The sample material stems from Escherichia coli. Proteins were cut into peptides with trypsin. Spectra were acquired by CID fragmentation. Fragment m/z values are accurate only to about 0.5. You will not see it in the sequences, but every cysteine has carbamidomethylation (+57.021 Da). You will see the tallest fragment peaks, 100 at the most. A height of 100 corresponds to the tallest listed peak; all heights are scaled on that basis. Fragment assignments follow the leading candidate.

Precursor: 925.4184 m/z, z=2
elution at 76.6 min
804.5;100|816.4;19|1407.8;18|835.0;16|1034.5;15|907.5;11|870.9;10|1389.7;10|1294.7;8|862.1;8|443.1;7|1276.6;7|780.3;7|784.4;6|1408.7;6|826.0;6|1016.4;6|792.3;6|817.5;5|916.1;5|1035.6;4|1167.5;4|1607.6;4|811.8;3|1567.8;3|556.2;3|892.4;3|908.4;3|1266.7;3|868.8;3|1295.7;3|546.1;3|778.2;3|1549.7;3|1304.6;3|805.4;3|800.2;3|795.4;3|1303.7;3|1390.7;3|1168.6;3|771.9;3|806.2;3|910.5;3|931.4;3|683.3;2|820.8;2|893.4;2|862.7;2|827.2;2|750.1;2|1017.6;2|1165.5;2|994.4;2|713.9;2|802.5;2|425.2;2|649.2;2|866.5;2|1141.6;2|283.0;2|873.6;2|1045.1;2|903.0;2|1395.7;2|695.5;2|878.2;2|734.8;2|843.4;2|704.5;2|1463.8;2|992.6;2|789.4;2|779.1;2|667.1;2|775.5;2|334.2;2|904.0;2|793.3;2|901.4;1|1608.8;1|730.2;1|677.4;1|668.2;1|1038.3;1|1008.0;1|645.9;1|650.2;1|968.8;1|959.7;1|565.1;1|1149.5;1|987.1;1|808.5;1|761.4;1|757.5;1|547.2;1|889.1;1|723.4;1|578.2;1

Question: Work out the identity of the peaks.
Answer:
443.1  y3
816.4  y6
931.4  y7
1167.5  y9
1607.6  y13
804.5  y13++
683.3  b6
1034.5  b9
1294.7  b11
1407.8  b12
1567.8  b13
835.0  b14++
425.2  y3-H2O
802.5  b7-H2O
1016.4  b9-H2O
1276.6  b11-H2O
1389.7  b12-H2O
1549.7  b13-H2O
817.5  y6 13C
1017.6  b9-H2O 13C
1035.6  b9 13C
1168.6  y9 13C
1295.7  b11 13C
1390.7  b12-H2O 13C
1408.7  b12 13C
1608.8  y13 13C

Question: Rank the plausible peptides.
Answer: EIPDEVHVDPYLCTY
Reliability: near certain, 99%